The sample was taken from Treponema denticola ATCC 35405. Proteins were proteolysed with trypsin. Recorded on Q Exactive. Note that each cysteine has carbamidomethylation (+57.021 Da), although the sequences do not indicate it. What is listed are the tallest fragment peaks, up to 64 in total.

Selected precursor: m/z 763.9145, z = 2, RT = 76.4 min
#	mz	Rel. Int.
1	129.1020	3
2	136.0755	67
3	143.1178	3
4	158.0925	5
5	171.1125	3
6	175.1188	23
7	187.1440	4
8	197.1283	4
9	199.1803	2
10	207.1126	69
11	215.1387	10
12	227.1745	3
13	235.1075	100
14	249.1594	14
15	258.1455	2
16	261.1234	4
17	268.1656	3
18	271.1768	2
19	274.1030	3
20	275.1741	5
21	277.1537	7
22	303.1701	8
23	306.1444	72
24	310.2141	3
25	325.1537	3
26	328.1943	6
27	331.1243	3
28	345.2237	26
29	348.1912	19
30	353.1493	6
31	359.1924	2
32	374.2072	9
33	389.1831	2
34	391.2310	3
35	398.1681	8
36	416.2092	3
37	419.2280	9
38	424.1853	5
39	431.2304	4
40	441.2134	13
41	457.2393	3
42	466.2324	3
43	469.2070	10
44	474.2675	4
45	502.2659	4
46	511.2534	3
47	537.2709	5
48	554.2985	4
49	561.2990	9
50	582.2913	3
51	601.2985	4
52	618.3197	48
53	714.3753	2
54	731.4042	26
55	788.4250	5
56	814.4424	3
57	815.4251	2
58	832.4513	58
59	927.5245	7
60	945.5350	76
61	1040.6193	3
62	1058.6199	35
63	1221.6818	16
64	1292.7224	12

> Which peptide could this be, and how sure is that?
* AYAYILTLGSEGIR - 99%

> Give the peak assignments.
ion	m/z
y1+	175.1188
y3+	345.2237
y4+	474.2675
y5+	561.2990
y6+	618.3197
y7+	731.4042
y8+	832.4513
y9+	945.5350
y10+	1058.6199
y11+	1221.6818
y12+	1292.7224
b2+	235.1075
b3+	306.1444
b4+	469.2070
b5+	582.2913
y1-NH3+	158.0925
y2-NH3+	271.1768
y3-NH3+	328.1943
y4-NH3+	457.2393
y6-NH3+	601.2985
y7-NH3+	714.3753
y8-H2O+	814.4424
y8-NH3+	815.4251
y9-H2O+	927.5245
a2+	207.1126
a4+	441.2134
a5+	554.2985
internal-LG-CO	143.1178
internal-LG	171.1125
internal-LT-CO	187.1440
internal-LT-H2O	197.1283
internal-IL-CO	199.1803
internal-LT	215.1387
internal-IL	227.1745
internal-YI-CO	249.1594
internal-LGS	258.1455
internal-GSE	274.1030
internal-YI	277.1537
internal-GSEG	331.1243
internal-AYI	348.1912
internal-TLGS	359.1924
internal-YAY	398.1681
internal-YAYI	511.2534
immonium Y	136.0755

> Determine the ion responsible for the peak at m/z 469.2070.
The peak at m/z 469.2070 comes from b4+, that is, the first 4 residues (AYAY), charge 1+.